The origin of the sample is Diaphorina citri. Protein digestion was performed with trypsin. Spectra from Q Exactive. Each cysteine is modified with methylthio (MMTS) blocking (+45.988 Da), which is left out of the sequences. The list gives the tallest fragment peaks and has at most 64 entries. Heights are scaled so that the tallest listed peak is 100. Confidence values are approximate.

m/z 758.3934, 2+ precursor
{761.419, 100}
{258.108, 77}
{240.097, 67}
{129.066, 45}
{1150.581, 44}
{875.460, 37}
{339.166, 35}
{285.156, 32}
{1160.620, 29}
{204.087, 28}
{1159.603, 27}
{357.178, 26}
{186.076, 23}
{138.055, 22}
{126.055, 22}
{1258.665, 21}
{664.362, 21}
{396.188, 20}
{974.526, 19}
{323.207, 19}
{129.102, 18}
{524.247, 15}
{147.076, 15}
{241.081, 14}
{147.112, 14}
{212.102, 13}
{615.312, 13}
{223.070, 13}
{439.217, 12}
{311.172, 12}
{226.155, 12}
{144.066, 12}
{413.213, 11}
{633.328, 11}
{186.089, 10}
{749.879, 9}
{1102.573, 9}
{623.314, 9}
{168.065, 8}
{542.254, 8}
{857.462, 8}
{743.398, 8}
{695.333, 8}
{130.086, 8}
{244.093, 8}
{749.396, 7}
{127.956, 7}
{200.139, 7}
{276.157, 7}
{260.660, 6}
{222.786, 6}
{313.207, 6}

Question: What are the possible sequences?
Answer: EQVGQVNPPKYEK
Conf.: very high, 99%

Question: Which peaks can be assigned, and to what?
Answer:
129.102,y1-H2O
130.086,y1-NH3
147.112,y1
212.102,internal NP
226.155,internal PK
240.097,b2-H2O
241.081,b2-NH3
258.108,b2
276.157,y2
285.156,internal QVG
311.172,internal VNP
323.207,internal PPK
339.166,b3-H2O
357.178,b3
396.188,b4-H2O
413.213,internal QVGQ
439.217,y3
524.247,b5-H2O
542.254,b5
615.312,internal PPKYE
623.314,b6-H2O
664.362,y5
743.398,y6-H2O
749.396,p-H2O++
749.879,p-NH3++
761.419,y6
857.462,y7-H2O
875.460,y7
974.526,y8
1102.573,y9
1159.603,y10
1258.665,y11

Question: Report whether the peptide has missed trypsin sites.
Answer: Missed after K10; count 1.

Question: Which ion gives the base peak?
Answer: Identity of m/z 761.419: y6 - the last 6 residues (PPKYEK), charge 1+.